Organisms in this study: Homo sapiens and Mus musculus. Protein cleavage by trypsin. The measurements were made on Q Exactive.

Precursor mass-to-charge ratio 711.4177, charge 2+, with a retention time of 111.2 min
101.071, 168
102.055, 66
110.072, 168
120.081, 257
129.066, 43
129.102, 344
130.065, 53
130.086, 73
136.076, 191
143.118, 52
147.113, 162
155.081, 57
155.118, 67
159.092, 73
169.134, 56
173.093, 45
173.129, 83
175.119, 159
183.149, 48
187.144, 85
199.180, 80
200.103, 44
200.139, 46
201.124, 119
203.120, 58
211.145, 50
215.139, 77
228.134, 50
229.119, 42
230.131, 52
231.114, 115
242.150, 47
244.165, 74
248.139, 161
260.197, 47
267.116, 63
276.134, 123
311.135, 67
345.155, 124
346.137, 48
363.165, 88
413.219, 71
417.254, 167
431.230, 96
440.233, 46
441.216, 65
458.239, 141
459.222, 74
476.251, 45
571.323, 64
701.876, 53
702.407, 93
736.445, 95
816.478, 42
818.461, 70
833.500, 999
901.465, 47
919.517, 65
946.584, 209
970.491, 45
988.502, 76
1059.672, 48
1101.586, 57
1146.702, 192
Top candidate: QFSILPPHILTR (confidence 99%)
Mass error: +1.2 ppm
Explained intensity: 59%
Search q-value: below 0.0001
Source protein: Activating signal cointegrator 1 complex subunit 3 (ASCC3, Q8N3C0)
Precursor neutral mass: 1420.821 Da
Residues whose order the peaks leave open: Q1-F2, P7-T11
Labelled peaks:
a1: 101.071
H immonium: 110.072
F immonium: 120.081
int. SI-CO: 173.129
y1: 175.119
int. LP-CO: 183.149
int. LT-CO: 187.144
int. SI: 201.124
int. LP: 211.145
int. LT: 215.139
a2: 248.139
b2: 276.134
b3-H2O: 345.155
b3-NH3: 346.137
b3: 363.165
y7^2+: 417.254
b4-H2O: 458.239
b4-NH3: 459.222
b4: 476.251
b5-H2O: 571.323
precursor-H2O^2+: 702.407
y6: 736.445
y7-NH3: 816.478
y7: 833.500
y8: 946.584
y9: 1059.672
y10: 1146.702